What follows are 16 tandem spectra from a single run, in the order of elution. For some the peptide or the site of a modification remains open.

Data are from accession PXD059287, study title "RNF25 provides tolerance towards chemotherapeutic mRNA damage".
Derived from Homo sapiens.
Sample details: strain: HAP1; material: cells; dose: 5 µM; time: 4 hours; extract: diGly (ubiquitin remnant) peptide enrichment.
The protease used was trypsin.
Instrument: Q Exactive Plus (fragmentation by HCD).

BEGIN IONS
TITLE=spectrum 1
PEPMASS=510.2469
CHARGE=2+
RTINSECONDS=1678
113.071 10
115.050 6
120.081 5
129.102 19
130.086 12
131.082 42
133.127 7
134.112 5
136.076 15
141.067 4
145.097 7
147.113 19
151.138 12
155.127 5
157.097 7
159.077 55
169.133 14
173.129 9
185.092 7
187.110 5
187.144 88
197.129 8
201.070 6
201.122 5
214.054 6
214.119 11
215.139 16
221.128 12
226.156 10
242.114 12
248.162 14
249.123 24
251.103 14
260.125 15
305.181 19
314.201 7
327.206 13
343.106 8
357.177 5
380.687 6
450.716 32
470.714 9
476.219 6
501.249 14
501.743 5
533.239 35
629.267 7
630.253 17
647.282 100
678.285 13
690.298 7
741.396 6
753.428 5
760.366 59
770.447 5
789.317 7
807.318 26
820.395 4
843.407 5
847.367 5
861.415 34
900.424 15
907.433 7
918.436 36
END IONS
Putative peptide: TGTINC[+125.0477]GTK (fairly confident)
Protein match: E3 SUMO-protein ligase ZNF451 (ZNF451, Q9Y4E5) | Location: 145-153 | Precursor neutral mass: 1018.479 Da
Ion assignments:
129.102 → y1-H2O+
130.086 → y1-NH3+
131.082 → a2+
141.067 → b2-H2O+
147.113 → y1+
159.077 → b2+
187.144 → int TI-CO
197.129 → int TI-H2O
215.139 → int TI
242.114 → b3-H2O+
248.162 → y2+
260.125 → b3+
305.181 → y3+
343.106 → int NC[+125.0477]
380.687 → y6++
450.716 → y8-H2O++
533.239 → y4+
629.267 → y5-H2O+
630.253 → y5-NH3+
647.282 → y5+
760.366 → y6+
843.407 → y7-H2O+
861.415 → y7+
900.424 → y8-H2O+
918.436 → y8+

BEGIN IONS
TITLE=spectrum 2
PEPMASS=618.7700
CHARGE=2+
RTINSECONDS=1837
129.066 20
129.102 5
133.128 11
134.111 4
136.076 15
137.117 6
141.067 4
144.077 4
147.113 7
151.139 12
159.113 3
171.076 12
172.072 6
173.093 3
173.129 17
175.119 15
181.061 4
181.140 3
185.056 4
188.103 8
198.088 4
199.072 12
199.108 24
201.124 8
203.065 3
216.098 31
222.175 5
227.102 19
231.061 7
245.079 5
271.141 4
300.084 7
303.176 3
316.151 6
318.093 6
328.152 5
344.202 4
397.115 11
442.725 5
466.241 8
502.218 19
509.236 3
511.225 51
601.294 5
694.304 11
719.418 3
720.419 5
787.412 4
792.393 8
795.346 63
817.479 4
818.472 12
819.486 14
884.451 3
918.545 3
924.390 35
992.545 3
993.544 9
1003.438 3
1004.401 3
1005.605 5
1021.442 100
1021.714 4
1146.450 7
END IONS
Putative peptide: TNPETC[+125.0477]YQR (fairly confident)
Protein match: Thymidine kinase 2, mitochondrial (TK2, O00142) | Location: 184-192 | Precursor neutral mass: 1235.525 Da
Ion assignments:
136.076 → imm. Y
175.119 → y1+
188.103 → a2+
198.088 → b2-H2O+
199.072 → b2-NH3+
199.108 → int PE-CO
216.098 → b2+
227.102 → int PE
303.176 → y2+
328.152 → int PET
466.241 → y3+
502.218 → y7-H2O++
511.225 → y7++
694.304 → y4+
795.346 → y5+
924.390 → y6+
1003.438 → y7-H2O+
1021.442 → y7+

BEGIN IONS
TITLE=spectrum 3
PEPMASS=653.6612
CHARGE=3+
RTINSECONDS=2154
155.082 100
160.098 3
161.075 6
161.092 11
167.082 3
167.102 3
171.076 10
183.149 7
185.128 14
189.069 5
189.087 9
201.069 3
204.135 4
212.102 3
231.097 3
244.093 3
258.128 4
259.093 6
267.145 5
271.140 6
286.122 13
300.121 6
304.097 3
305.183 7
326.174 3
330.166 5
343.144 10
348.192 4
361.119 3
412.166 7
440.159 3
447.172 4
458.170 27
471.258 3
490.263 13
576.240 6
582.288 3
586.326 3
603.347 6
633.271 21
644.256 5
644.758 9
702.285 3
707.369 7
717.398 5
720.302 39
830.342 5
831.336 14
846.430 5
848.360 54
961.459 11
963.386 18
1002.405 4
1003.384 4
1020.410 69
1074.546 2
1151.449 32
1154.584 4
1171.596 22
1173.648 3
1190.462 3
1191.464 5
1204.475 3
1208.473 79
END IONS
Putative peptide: STEEVK[GG]PIDENLGQTGK (confident)
Explained intensity: 16% | Bond coverage: 11 of 16 | Protein match: Acyl-CoA-binding domain-containing protein 5 (ACBD5, Q5T8D3) | Location: 262-278 | Precursor neutral mass: 1957.962 Da | Order not shown by the fragments: S1-T2, E10-N11, G13-Q14, G16-K17
Ion assignments:
161.092 → a2+
171.076 → b2-H2O+
189.087 → b2+
204.135 → y2+
300.121 → b3-H2O+
305.183 → y3+
447.172 → b4+
490.263 → y5+
586.326 → y6-NH3+
603.347 → y6+
707.369 → y12++
846.430 → y8+
961.459 → y9+
1074.546 → y10+
1171.596 → y11+

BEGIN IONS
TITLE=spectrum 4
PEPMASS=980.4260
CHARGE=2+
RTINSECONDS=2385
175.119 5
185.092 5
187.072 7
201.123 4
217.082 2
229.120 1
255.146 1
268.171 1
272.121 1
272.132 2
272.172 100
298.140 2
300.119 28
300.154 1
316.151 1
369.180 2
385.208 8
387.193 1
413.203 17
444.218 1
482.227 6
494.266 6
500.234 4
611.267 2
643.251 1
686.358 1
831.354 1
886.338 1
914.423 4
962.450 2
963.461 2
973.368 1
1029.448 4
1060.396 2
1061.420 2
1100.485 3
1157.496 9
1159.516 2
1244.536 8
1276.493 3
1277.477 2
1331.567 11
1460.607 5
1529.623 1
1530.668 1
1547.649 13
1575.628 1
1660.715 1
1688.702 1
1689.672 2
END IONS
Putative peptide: [+42.0106]-AADISESSGADC[+125.0477]K[+114.0429]GDPR (fairly confident)
Protein match: Density-regulated protein (DENR, O43583) | Location: 2-18 | Precursor neutral mass: 1958.837 Da
Ion assignments:
175.119 → y1+
185.092 → b2+
187.072 → int AD
201.123 → int IS
217.082 → int SE
229.120 → int DI
255.146 → y2-NH3+
272.121 → a3+
272.172 → y2+
298.140 → int DIS-H2O
300.119 → b3+
300.154 → int ADI
316.151 → int DIS
385.208 → a4+
387.193 → y3+
413.203 → b4+
444.218 → y4+
482.227 → b5-H2O+
500.234 → b5+
611.267 → b6-H2O+
643.251 → int DC[+125.0477]K[+114.0429]G
686.358 → y5+
914.423 → y6+
1029.448 → y7+
1100.485 → y8+
1157.496 → y9+
1244.536 → y10+
1331.567 → y11+
1460.607 → y12+
1529.623 → y13-H2O+
1547.649 → y13+
1660.715 → y14+

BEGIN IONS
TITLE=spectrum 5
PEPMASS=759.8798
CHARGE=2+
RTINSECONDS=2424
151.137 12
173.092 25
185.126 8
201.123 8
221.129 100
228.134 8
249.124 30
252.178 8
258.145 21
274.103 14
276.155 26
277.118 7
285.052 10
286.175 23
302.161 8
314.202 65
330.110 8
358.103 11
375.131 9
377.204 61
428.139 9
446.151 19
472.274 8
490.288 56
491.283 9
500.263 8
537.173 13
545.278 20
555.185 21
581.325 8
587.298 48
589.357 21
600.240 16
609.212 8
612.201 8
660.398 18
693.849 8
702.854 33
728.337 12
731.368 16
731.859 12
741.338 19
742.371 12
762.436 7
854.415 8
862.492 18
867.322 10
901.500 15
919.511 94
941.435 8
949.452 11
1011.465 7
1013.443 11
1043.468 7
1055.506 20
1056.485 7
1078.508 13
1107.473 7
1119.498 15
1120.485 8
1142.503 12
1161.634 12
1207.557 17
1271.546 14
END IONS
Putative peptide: C[+125.0477]EK[+114.0429]GTTAVLTEK (fairly confident)
Protein match: Proteasome subunit beta type-7 (PSMB7, Q99436) | Location: 247-258 | Precursor neutral mass: 1517.745 Da
Ion assignments:
258.145 → y2-H2O+
276.155 → y2+
330.110 → a2+
358.103 → b2+
377.204 → y3+
472.274 → y4-H2O+
490.288 → y4+
581.325 → y10++
589.357 → y5+
600.240 → b3+
660.398 → y6+
862.492 → y8+
901.500 → y9-H2O+
919.511 → y9+
1011.465 → b8-H2O+
1161.634 → y10+

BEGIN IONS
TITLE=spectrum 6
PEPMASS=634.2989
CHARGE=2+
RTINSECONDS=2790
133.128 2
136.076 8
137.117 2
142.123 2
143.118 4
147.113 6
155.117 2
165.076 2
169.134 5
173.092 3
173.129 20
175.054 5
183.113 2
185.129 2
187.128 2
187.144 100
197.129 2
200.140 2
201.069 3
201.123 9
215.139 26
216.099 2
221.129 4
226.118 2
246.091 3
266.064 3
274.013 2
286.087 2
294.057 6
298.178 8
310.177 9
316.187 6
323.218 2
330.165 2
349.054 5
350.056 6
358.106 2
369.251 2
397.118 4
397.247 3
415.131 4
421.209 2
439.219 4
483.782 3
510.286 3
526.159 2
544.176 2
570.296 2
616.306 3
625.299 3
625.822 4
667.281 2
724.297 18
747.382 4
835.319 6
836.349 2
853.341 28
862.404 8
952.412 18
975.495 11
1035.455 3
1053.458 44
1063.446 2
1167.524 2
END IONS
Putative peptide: TLTVEGC[+125.0477]EYK (fairly confident)
Protein match: Proteasome activator complex subunit 4 (PSME4, Q14997) | Location: 952-961 | Precursor neutral mass: 1266.583 Da
Ion assignments:
136.076 → imm. Y
147.113 → y1+
173.129 → int TV-CO
183.113 → int TV-H2O
187.144 → a2+
197.129 → b2-H2O+
201.123 → int TV
215.139 → b2+
286.087 → int GC[+125.0477]
298.178 → b3-H2O+
310.177 → y2+
316.187 → b3+
330.165 → int TVE
358.106 → int C[+125.0477]E
397.118 → int EGC[+125.0477]-H2O
397.247 → b4-H2O+
415.131 → int EGC[+125.0477]
421.209 → y3-H2O+
439.219 → y3+
625.299 → precursor-H2O++
667.281 → y4+
724.297 → y5+
853.341 → y6+
952.412 → y7+
1035.455 → y8-H2O+
1053.458 → y8+

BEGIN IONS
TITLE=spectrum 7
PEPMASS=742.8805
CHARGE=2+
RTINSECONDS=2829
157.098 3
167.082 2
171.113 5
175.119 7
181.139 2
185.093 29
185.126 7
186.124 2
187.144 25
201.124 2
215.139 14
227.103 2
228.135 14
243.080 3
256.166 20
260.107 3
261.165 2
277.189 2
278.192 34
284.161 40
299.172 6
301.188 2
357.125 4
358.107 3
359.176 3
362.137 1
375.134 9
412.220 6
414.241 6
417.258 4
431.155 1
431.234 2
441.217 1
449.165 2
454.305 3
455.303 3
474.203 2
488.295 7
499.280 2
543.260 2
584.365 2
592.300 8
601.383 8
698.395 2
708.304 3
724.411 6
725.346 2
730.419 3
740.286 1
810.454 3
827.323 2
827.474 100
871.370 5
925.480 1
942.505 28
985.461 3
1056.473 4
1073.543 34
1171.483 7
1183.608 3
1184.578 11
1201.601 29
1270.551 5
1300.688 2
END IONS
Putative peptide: [Acetyl]-AAVQMDPELAK[GG]R (confident)
Explained intensity: 71% | Bond coverage: 10 of 11 | Protein match: Protein AAR2 homolog (AAR2, Q9Y312) | Location: 2-13 | Precursor neutral mass: 1483.746 Da | Order not shown by the fragments: A1-A2
Ion assignments:
157.098 → a2+
167.082 → b2-H2O+
171.113 → int AV
175.119 → y1+
185.093 → b2+
227.103 → int PE
228.135 → int VQ
256.166 → a3+
260.107 → int QM
284.161 → b3+
299.172 → int AVQ
359.176 → int VQM
375.134 → int QMD
412.220 → b4+
414.241 → y6++
417.258 → y2+
474.203 → int VQMD
488.295 → y3+
543.260 → b5+
592.300 → y9-H2O++
601.383 → y4+
730.419 → y5+
810.454 → y6-NH3+
827.474 → y6+
925.480 → y7-NH3+
942.505 → y7+
1073.543 → y8+
1184.578 → y9-NH3+
1201.601 → y9+

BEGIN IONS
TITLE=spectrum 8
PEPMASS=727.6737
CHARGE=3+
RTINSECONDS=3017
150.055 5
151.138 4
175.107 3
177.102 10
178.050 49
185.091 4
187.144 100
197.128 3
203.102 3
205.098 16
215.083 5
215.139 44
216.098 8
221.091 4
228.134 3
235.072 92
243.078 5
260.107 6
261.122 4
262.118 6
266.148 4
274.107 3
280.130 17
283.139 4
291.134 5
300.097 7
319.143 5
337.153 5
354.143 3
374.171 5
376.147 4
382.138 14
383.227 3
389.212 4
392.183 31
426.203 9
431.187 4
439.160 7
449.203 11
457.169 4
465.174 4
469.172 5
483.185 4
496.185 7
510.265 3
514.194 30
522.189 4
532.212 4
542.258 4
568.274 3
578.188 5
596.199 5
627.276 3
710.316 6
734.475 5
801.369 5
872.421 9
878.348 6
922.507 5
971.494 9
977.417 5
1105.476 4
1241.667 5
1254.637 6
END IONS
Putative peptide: GGYGGGM[Oxidation]PANVQMQLVDTK[GG]AG (tentative)
Precursor neutral mass: 2179.999 Da
Ion assignments:
260.107 → b3-H2O+
389.212 → y3+
532.212 → b7-CH4SO+
878.348 → b10+
977.417 → b11+
1105.476 → b12+

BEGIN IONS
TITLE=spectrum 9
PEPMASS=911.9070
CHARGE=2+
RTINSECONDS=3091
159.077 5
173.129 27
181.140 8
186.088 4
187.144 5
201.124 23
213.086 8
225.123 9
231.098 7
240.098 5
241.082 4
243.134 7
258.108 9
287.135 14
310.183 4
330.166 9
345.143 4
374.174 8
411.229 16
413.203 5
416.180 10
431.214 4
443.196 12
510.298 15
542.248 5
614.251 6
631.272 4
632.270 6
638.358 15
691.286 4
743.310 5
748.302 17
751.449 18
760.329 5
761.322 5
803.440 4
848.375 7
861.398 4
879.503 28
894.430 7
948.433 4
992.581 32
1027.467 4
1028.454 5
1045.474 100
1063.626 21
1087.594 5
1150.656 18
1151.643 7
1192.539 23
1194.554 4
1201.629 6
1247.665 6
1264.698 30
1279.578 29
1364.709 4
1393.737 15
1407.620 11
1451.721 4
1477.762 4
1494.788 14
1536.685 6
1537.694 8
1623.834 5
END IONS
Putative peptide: TGQEQSFPSLGSC[+125.0477]NSR (fairly confident)
Protein match: tRNA (32-2'-O)-methyltransferase regulator THADA (THADA, Q6YHU6) | Location: 576-591 | Precursor neutral mass: 1821.799 Da
Ion assignments:
159.077 → b2+
287.135 → b3+
345.143 → int EQS
416.180 → b4+
614.251 → b6-NH3+
631.272 → b6+
691.286 → y5+
748.302 → y6+
760.329 → b7-H2O+
761.322 → b7-NH3+
861.398 → y7+
948.433 → y8+
1027.467 → y9-H2O+
1028.454 → y9-NH3+
1045.474 → y9+
1192.539 → y10+
1279.578 → y11+
1407.620 → y12+
1536.685 → y13+
1537.694 → y13+ M+1

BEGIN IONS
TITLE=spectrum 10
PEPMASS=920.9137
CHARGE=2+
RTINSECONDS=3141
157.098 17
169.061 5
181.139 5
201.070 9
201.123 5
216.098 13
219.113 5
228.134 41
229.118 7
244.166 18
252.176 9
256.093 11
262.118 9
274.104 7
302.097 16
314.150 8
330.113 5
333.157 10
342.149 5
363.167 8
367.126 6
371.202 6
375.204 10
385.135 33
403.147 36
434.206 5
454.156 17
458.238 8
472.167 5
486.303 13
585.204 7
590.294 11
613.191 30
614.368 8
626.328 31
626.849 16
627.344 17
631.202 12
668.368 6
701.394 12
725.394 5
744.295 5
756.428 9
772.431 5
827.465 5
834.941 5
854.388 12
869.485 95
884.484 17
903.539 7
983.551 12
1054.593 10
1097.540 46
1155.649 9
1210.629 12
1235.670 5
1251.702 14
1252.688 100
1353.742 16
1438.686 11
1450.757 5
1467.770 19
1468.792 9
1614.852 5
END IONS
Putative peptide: [+42.0106]-SGDTC[+125.0477]LC[+125.0477]PASGAK[+114.0429]PK (fairly confident)
Protein match: BTB/POZ domain-containing adapter for CUL3-mediated RhoA degradation protein 2 (TNFAIP1, Q13829) | Location: 2-16 | Precursor neutral mass: 1839.813 Da
Ion assignments:
169.061 → b2-H2O+
216.098 → int ASG
244.166 → y2+
274.104 → a3+
302.097 → b3+
371.202 → int GAK[+114.0429]
385.135 → b4-H2O+
403.147 → b4+
458.238 → int SGAK[+114.0429]
486.303 → y3+
613.191 → b5-H2O+
614.368 → y5+
626.328 → int PASGAK[+114.0429]
631.202 → b5+
701.394 → y6+
744.295 → b6+
772.431 → y7+
869.485 → y8+
1097.540 → y9+
1210.629 → y10+
1438.686 → y11+

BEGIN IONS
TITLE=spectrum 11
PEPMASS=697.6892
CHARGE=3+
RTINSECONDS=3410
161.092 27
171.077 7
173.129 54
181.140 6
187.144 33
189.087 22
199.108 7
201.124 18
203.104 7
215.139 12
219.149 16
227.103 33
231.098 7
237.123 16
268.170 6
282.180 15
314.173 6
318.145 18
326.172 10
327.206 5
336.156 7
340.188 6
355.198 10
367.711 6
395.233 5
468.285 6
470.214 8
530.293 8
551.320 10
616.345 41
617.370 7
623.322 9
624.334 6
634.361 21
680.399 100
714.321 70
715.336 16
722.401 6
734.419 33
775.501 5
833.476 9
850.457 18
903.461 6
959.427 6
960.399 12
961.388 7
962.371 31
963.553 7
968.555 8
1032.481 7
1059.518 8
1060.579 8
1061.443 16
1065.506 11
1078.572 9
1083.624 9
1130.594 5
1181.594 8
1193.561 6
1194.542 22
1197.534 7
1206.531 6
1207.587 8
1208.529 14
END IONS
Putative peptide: TSEKQTLDEPEVPEIFTK (fairly confident)
Explained intensity: 14% | Bond coverage: 6 of 17 | Protein match: Zinc finger CCHC domain-containing protein 8 (ZCCHC8, Q6NZY4) | Location: 572-589 | Precursor neutral mass: 2090.046 Da | Order not shown by the fragments: T1-S2, E3-D8, P10-E11, P13-I15, F16-K18
Ion assignments:
161.092 → a2+
171.077 → b2-H2O+
189.087 → b2+
367.711 → y6++
395.233 → y3+
530.293 → y9++
734.419 → y6+
833.476 → y7+
903.461 → b8+
1032.481 → b9+

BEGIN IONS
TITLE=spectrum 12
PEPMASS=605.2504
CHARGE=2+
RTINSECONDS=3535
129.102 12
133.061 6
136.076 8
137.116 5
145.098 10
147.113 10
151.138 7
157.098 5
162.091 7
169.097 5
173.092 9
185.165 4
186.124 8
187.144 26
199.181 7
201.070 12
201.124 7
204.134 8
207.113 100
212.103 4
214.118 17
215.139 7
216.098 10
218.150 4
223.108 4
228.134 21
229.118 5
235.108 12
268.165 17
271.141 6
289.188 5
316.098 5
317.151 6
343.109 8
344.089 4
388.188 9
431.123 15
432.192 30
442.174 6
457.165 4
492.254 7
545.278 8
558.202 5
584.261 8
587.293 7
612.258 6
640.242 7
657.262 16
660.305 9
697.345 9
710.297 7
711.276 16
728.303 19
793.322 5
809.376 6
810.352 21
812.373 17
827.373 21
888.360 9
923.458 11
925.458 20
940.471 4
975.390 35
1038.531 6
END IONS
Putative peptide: SFSC[+125.0477]DIC[+125.0477]GK (fairly confident)
Protein match: Zinc finger and BTB domain-containing protein 10 (ZBTB10, Q96DT7) | Location: 749-757 | Precursor neutral mass: 1208.486 Da
Ion assignments:
129.102 → y1-H2O+
147.113 → y1+
186.124 → y2-H2O+
204.134 → y2+
207.113 → a2+
235.108 → b2+
431.123 → int SC[+125.0477]D
432.192 → y3+
545.278 → y4+
660.305 → y5+
888.360 → y6+
975.390 → y7+

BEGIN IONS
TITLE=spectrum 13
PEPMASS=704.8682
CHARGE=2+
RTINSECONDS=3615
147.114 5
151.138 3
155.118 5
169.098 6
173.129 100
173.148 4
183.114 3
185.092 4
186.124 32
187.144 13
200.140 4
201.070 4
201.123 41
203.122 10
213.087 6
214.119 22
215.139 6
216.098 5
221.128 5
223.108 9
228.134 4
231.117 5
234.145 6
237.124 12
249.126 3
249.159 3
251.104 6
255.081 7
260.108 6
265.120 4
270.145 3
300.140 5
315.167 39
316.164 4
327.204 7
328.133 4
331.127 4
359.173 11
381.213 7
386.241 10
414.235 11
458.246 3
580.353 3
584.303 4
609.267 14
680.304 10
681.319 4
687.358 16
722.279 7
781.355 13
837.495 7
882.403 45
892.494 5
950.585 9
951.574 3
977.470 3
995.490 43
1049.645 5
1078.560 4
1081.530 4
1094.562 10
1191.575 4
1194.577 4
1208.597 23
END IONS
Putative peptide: TVNVITTAC[+125.0477]FSK (fairly confident)
Protein match: Protein SDA1 homolog (SDAD1, Q9NVU7) | Location: 198-209 | Precursor neutral mass: 1407.722 Da
Ion assignments:
147.114 → y1+
173.129 → a2+
183.114 → b2-H2O+
186.124 → int VN-CO
187.144 → int IT-CO
201.123 → b2+
214.119 → int VN
215.139 → int IT
234.145 → y2+
315.167 → b3+
327.204 → int NVI
381.213 → y3+
386.241 → a4+
414.235 → b4+
609.267 → y4+
680.304 → y5+
781.355 → y6+
882.403 → y7+
977.470 → y8-H2O+
995.490 → y8+
1094.562 → y9+
1191.575 → y10-NH3+
1208.597 → y10+

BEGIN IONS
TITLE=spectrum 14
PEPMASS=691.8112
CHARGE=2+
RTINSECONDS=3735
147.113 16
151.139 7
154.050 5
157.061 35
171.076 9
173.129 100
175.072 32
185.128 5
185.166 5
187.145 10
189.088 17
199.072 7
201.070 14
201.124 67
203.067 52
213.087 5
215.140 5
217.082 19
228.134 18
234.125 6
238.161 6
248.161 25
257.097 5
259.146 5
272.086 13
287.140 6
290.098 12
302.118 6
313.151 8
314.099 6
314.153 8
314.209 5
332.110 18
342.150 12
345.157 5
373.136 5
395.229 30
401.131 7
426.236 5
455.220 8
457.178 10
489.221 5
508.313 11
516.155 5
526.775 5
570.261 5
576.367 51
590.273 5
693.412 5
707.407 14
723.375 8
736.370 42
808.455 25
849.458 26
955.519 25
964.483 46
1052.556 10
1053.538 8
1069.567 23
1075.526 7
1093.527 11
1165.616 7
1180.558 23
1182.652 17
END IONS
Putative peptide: SDSEDIC[+125.0477]LFTK (fairly confident)
Protein match: Ribosomal L1 domain-containing protein 1 (RSL1D1, O76021) | Location: 90-100 | Precursor neutral mass: 1381.608 Da
Ion assignments:
147.113 → y1+
175.072 → a2+
203.067 → b2+
248.161 → y2+
272.086 → b3-H2O+
290.098 → b3+
314.099 → int DSE-H2O
332.110 → int DSE
395.229 → y3+
401.131 → b4-H2O+
457.178 → int DIC[+125.0477]
508.313 → y4+
516.155 → b5-H2O+
570.261 → int DIC[+125.0477]L
736.370 → y5+
849.458 → y6+
964.483 → y7+
1093.527 → y8+
1180.558 → y9+

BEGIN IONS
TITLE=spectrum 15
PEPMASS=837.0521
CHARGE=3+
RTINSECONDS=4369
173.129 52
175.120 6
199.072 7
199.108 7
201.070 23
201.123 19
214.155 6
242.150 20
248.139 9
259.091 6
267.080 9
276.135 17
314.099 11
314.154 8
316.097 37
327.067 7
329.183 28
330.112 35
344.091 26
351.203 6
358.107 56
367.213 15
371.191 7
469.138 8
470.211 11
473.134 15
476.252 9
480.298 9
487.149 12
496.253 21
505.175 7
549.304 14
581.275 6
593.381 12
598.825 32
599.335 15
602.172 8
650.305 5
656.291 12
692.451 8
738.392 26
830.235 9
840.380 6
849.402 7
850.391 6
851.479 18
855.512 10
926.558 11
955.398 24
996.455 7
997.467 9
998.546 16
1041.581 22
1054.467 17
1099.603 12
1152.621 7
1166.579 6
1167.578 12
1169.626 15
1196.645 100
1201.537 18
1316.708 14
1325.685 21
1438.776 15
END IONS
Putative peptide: DC[+125.0477]EEC[+125.0477]IQLEPTFIK[+114.0429]GYTR (fairly confident)
Protein match: Stress-induced-phosphoprotein 1 (STIP1, P31948) | Location: 416-433 | Precursor neutral mass: 2508.134 Da
Ion assignments:
175.120 → y1+
316.097 → a2+
344.091 → b2+
371.191 → int QLE
469.138 → int C[+125.0477]EE-H2O
470.211 → int C[+125.0477]IQ
473.134 → b3+
487.149 → int C[+125.0477]EE
496.253 → y4+
598.825 → y9++
602.172 → b4+
738.392 → y5+
830.235 → b5+
851.479 → y6+
998.546 → y7+
1099.603 → y8+
1196.645 → y9+
1325.685 → y10+
1438.776 → y11+

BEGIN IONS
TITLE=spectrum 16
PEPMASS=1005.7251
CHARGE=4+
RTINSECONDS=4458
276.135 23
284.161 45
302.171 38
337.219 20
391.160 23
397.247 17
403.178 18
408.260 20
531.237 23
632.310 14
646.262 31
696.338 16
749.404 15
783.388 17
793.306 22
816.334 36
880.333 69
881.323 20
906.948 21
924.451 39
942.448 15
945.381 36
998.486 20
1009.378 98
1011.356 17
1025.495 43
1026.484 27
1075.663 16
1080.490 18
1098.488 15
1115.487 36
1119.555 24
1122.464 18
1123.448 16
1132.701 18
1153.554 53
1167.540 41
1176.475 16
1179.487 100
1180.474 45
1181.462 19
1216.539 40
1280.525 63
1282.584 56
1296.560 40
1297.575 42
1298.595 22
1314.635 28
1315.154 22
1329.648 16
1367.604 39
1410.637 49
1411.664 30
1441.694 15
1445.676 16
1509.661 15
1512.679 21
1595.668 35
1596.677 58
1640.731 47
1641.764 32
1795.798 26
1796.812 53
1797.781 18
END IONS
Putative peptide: [+42.0106]-AAPEERDLTQEQTEK[+114.0429]LLQFQDLTGIESM[+15.9949]DQC[+125.0477]R (fairly confident)
Protein match: FAS-associated factor 2 (FAF2, Q96CS3) | Location: 2-33 | Precursor neutral mass: 4018.871 Da
Ion assignments:
276.135 → int QF
391.160 → int FQD
403.178 → y2+
531.237 → y3+
646.262 → y4+
696.338 → b6+
793.306 → y5+
816.334 → y6-CH4SO+
880.333 → y6+
924.451 → b8+
945.381 → y7-CH4SO+
998.486 → b16++
1009.378 → y7+
1025.495 → b9+
1115.487 → y9-CH4SO+
1122.464 → y8+
1153.554 → b10+
1179.487 → y9+
1216.539 → y10-CH4SO+
1280.525 → y10+
1282.584 → b11+
1410.637 → b12+
1640.731 → b14+
1796.812 → y28-NH3++